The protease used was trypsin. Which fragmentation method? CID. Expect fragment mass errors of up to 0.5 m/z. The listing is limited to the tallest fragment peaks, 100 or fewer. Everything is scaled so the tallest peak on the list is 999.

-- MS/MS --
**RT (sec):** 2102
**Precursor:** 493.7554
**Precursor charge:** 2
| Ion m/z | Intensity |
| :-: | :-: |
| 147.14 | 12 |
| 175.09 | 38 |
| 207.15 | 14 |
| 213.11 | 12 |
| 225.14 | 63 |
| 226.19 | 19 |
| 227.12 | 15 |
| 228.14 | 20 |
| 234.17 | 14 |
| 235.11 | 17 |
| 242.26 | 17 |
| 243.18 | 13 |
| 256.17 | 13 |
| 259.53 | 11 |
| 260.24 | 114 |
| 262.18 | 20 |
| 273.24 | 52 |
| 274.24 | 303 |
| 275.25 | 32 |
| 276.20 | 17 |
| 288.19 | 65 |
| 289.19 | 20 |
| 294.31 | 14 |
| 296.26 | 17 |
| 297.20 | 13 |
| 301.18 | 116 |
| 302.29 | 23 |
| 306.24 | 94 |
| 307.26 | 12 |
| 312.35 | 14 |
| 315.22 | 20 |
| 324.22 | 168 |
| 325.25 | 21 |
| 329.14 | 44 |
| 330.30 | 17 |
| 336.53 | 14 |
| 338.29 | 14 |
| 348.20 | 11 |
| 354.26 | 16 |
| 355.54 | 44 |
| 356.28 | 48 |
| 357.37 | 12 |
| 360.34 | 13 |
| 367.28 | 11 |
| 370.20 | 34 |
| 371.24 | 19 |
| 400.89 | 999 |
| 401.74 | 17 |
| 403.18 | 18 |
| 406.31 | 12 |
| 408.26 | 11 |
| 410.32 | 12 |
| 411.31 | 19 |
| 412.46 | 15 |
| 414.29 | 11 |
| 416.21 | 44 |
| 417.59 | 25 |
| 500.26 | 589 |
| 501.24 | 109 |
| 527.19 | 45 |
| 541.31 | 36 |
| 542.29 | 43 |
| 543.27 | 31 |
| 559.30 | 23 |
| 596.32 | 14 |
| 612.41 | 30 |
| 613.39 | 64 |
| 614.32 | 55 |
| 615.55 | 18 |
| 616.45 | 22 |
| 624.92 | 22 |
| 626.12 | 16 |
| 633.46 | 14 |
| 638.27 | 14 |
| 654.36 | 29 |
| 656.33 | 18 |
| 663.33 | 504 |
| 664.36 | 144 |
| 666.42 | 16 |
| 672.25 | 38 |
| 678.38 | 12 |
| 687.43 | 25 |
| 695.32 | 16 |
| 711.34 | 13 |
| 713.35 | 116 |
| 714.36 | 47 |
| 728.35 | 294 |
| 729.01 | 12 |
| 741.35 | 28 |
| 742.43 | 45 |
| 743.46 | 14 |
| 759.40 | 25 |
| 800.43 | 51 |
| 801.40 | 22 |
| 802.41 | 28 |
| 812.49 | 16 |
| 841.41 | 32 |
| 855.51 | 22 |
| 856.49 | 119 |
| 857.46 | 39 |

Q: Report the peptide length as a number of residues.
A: 8 amino acid residues.

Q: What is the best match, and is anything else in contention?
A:
1. VSHYPEVR - 0.99

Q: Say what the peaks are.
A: 175.09 [y1], 274.24 [y2], 500.26 [y4], 663.33 [y5], 800.43 [y6], 400.89 [y6²⁺], 324.22 [b3], 713.35 [b6], 306.24 [b3-H2O], 501.24 [y4 iso1], 664.36 [y5 iso1], 714.36 [b6 iso1], 801.40 [y6 iso1]

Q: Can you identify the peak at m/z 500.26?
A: Assignment for m/z 500.26: y4, i.e. the last 4 residues (PEVR), charge 1+.

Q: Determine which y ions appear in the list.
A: y1, y2, y4, y5 and y6.